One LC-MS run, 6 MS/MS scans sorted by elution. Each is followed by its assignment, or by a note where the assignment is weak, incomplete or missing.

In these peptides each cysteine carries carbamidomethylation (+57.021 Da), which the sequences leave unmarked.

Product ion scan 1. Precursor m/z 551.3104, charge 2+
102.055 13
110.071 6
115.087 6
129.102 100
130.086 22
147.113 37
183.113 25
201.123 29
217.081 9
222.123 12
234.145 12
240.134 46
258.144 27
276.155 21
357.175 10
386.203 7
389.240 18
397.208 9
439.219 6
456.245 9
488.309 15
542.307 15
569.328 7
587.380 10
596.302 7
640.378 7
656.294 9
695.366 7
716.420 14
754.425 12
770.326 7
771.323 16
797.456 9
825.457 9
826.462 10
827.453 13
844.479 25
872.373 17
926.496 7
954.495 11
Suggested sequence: unassigned

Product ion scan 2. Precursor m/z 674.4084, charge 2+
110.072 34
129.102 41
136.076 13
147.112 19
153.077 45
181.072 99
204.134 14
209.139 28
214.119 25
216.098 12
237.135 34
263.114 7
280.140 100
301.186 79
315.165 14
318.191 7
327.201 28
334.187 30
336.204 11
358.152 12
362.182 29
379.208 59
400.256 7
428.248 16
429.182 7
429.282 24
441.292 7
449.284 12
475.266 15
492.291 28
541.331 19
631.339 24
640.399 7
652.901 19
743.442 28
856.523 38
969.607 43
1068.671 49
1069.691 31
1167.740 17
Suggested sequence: [+43.0058]-HVVLITNVKPGK
Certainty: high, 90%
Modified residues: carbamylation on the N-terminus
Error: -0.9 ppm
Backbone bonds with an ion: 9 of 11
Residues whose order the peaks leave open: T6-V8
Marked peaks: Imm-H = 110.072, y1-H2O = 129.102, y1 = 147.112, a1 = 153.077, b1 = 181.072, y2 = 204.134, internal-NV = 214.119, internal-TN = 216.098, b2 = 280.140, y3 = 301.186, internal-TNV = 315.165, b3 = 379.208, internal-ITNV = 428.248, y4 = 429.282, b4 = 492.291, y7 = 743.442, y8 = 856.523, y9 = 969.607, y10 = 1068.671, y11 = 1167.740

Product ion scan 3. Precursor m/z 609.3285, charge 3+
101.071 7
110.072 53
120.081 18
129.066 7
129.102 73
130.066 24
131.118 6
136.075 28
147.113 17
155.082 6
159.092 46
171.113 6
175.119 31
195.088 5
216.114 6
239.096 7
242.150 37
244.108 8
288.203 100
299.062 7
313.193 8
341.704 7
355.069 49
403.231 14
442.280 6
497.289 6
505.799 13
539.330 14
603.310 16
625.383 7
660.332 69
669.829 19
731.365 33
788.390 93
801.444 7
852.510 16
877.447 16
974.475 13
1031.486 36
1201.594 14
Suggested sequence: no peptide assigned

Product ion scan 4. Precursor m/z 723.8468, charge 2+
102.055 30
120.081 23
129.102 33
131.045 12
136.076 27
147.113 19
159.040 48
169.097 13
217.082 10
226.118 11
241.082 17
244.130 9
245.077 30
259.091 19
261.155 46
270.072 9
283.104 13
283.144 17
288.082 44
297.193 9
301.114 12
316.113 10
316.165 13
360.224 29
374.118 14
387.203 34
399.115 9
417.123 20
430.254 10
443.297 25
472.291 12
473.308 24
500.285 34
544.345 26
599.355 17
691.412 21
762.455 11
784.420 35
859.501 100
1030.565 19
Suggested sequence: [+43.0058]-DEEGNPAFALVNK
Certainty: high, 85%
Runners-up: something unlisted (very low, 15%)
Modified residues: carbamylation on the N-terminus
Error: +0.3 ppm
Backbone bonds with an ion: 11 of 12
Residues whose order the peaks leave open: G4-N5
Marked peaks: Imm-E = 102.055, Imm-F = 120.081, y1-H2O = 129.102, a1 = 131.045, y1 = 147.113, b1 = 159.040, internal-PA = 169.097, internal-EE-H2O = 241.082, y2-NH3 = 244.130, internal-EE = 259.091, y2 = 261.155, b2-H2O = 270.072, internal-EGN-H2O = 283.104, b2 = 288.082, internal-EGN = 301.114, internal-EEG = 316.113, internal-PAF = 316.165, y3 = 360.224, internal-PAFA = 387.203, b3-H2O = 399.115, b3 = 417.123, y8++ = 430.254, y4 = 473.308, internal-PAFAL = 500.285, y5 = 544.345, internal-PAFALV = 599.355, y6 = 691.412, y7 = 762.455, y8 = 859.501, y10 = 1030.565

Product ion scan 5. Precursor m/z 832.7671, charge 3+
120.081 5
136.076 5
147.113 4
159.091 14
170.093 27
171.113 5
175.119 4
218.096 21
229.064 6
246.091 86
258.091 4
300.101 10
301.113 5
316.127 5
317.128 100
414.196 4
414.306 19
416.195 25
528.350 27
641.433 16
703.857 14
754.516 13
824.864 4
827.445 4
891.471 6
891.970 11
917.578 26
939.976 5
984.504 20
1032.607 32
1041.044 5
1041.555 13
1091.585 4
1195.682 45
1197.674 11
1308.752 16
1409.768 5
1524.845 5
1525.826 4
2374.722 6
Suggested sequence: NMAVIWEENTLYDYLLNPK[+42.0470]K
Certainty: high, 85%
Runners-up: something unlisted (very low, 15%)
Modified residues: trimethylation on K19
Error: +1.0 ppm
Backbone bonds with an ion: 14 of 19
Residues whose order the peaks leave open: N1-M2, E7-T10, P18-K19
Marked peaks: Imm-Y = 136.076, y1 = 147.113, Imm-W = 159.091, internal-AV = 171.113, a2 = 218.096, b2-NH3 = 229.064, b2 = 246.091, b3-NH3 = 300.101, internal-WE = 316.127, b3 = 317.128, y3 = 414.306, b4 = 416.195, y4 = 528.350, y5 = 641.433, y6 = 754.516, y14++ = 891.471, y14++ 13C = 891.970, y7 = 917.578, y15++ = 984.504, y8 = 1032.607, y16++ = 1041.044, y9 = 1195.682, y10 = 1308.752

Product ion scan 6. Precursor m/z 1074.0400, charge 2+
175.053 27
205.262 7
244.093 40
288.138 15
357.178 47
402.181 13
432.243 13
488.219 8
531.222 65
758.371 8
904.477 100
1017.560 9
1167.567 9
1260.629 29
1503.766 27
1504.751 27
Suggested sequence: [+43.0058]-MLNEIGSVENIPDFIEGVK
Certainty: high, 90%
Modified residues: carbamylation on the N-terminus
Error: +1.8 ppm
Backbone bonds with an ion: 8 of 18
Residues whose order the peaks leave open: G6-N10, P12-I15, E16-K19
Marked peaks: b1 = 175.053, internal-NE = 244.093, b2 = 288.138, internal-LNE = 357.178, b3 = 402.181, y4 = 432.243, b4 = 531.222, y8 = 904.477, y9 = 1017.560, y14 = 1503.766

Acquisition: The proteins underwent trypsin digestion. What were the spectra measured on? Q Exactive.